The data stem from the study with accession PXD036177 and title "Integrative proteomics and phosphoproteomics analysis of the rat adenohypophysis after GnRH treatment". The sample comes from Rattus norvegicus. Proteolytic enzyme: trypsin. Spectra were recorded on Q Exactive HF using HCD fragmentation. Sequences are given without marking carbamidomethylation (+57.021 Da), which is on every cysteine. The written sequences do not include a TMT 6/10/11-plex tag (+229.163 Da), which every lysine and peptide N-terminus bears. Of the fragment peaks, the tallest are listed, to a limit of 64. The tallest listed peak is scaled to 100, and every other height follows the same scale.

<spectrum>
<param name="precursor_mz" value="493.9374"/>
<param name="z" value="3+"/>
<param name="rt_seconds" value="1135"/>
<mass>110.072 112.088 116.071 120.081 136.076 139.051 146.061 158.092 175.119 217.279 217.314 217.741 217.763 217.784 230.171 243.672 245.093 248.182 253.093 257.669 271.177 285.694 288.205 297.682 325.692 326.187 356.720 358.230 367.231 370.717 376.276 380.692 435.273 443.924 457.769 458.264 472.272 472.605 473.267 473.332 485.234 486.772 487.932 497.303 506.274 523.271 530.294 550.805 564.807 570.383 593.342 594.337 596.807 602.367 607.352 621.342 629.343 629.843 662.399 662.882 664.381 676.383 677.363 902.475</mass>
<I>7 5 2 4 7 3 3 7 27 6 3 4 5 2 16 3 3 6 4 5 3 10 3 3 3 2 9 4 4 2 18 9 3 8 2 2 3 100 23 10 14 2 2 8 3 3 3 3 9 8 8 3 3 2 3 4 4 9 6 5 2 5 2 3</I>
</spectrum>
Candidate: QRPEM[Oxidation]GTFLR 99%
Precursor mass error: +2.5 ppm
Backbone bonds with an ion: 7 of 9
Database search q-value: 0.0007
From protein: Transmembrane protein 245 (Tmem245, D3ZXD8)
Order taken from the database: P3-E4, G6-T7
Ions assigned: {"472.61": "p-CH4SO^3+", "175.12": "y1", "230.17": "whole tag", "497.30": "b2-NH3", "593.34": "y5", "158.09": "y1-NH3", "257.67": "b2^2+", "676.38": "y6-CH4SO", "112.09": "immonium R-NH3", "120.08": "immonium F", "358.23": "b1", "435.27": "y3", "596.81": "b8^2+", "523.27": "b7^2+", "902.48": "y8-CH4SO", "297.68": "b3-NH3^2+", "288.21": "y2", "271.18": "y2-NH3", "370.72": "b4^2+", "487.93": "p-H2O^3+"}